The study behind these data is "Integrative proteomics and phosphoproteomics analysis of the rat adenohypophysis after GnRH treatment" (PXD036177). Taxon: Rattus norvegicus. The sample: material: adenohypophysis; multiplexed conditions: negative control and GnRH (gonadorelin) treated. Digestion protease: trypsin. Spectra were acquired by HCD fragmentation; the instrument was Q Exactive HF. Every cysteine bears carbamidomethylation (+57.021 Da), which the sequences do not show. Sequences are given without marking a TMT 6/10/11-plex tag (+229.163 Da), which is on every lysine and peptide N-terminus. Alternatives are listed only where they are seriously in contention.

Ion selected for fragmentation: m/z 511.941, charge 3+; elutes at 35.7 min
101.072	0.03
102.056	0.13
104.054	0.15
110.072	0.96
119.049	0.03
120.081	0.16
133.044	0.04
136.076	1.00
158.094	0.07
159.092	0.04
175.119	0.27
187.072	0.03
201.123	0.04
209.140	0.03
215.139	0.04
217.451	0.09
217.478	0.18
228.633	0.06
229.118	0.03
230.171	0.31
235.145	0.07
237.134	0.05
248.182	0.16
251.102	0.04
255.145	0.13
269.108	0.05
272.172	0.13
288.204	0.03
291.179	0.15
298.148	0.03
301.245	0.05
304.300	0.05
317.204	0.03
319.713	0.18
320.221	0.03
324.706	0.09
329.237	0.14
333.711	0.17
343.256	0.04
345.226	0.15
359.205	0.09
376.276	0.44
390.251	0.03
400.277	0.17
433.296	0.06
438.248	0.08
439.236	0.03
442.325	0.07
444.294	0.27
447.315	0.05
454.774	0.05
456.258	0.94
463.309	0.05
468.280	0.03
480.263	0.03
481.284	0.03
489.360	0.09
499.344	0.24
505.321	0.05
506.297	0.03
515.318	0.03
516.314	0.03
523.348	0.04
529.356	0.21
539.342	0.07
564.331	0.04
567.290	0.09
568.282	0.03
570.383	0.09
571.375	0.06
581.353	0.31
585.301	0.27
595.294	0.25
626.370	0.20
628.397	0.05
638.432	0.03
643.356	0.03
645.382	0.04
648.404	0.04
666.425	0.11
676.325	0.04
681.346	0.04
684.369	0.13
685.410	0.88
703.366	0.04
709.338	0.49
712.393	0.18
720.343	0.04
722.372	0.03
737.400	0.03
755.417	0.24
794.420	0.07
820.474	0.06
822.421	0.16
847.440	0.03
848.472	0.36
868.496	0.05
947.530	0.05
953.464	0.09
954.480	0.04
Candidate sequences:
#1 SYDNIMHVGLR [99%]
Molecular formula: C64[13C]4H109N18[15N]O19S | Explained intensity: 37% | Protein match: Mitogen-activated protein kinase kinase kinase 4 (Map3k4, A0A8I5ZUS1) | Protein positions: 1318-1328 | Species: Rattus norvegicus | Residues the ladder does not order: none
Peaks accounted for:
- y_1, 175.119
- y_2, 288.204
- y_3, 345.226
- y_4, 444.294
- y_5, 581.353
- y_5^2, 291.179
- y_6, 712.393
- b_1, 317.204
- b_2, 480.263
- b_3, 595.294
- b_4, 709.338
- b_5, 822.421
- b_6, 953.464
- y_1-17, 158.094
- y_5-17, 564.331
- a_4, 681.346
- imm M, 104.054
- imm H, 110.072
- imm Y, 136.076
- whole tag, 230.171
Looks chimeric with: VAVADYVEPSPR, charge 3, m/z 511.28; its peaks: y_2 272.172, y_3 359.205, b_2 400.277, y_4 456.258, b_3 499.344, b_4 570.383, y_5 585.301, y_6 684.369, b_5 685.410, b_6 848.472